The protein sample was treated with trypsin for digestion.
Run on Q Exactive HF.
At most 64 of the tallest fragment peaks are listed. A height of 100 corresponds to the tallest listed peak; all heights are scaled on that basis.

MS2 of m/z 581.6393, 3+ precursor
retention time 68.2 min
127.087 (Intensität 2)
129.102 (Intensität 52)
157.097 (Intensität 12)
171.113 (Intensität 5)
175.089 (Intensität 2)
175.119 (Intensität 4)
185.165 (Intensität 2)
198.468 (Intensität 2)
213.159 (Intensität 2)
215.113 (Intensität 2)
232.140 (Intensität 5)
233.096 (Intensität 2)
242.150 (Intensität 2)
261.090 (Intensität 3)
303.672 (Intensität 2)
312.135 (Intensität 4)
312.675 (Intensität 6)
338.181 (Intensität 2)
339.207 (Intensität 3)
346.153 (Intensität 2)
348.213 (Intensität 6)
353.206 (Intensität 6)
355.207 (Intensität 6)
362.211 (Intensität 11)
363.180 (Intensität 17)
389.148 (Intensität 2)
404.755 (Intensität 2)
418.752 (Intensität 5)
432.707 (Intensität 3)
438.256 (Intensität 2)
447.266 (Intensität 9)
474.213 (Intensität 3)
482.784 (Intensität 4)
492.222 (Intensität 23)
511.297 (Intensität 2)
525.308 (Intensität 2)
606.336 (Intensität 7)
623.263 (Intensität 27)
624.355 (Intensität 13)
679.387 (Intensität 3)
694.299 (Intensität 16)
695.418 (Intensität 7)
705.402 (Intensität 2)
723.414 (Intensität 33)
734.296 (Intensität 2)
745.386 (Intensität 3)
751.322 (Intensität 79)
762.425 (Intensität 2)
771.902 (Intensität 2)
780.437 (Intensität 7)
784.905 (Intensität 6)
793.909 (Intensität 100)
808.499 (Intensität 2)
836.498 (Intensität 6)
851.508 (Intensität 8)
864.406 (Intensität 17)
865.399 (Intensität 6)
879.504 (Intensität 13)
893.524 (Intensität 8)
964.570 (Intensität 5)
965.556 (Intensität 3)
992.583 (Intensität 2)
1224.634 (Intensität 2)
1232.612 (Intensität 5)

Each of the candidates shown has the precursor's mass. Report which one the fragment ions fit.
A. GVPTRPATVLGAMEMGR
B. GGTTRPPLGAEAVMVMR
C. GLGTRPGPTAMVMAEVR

Option A, GVPTRPATVLGAMEMGR. The b and y ion matches total 21 for A, 3 for B and 3 for C.

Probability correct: 99%
Explained peaks: 129.102 = a2 | 157.097 = b2 | 171.113 = int LG | 175.119 = y1 | 185.165 = int VL-CO | 213.159 = int VL | 215.113 = y2-NH3 | 232.140 = y2 | 233.096 = int ME-CO | 242.150 = int LGA | 261.090 = int ME | 312.135 = y5^2 | 346.153 = y3-NH3 | 355.207 = int PTR | 363.180 = y3 | 389.148 = int GAME | 432.707 = y8^2 | 474.213 = y4-H2O | 492.222 = y4 | 511.297 = b5 | 525.308 = b11^2 | 623.263 = y5 | 679.387 = b7 | 694.299 = y6 | 734.296 = y7-NH3 | 745.386 = y14^2 | 751.322 = y7 | 762.425 = b8-H2O | 780.437 = b8 | 784.905 = b16^2 | 793.909 = y15^2 | 851.508 = a9 | 864.406 = y8 | 879.504 = b9 | 992.583 = b10 | 1232.612 = y12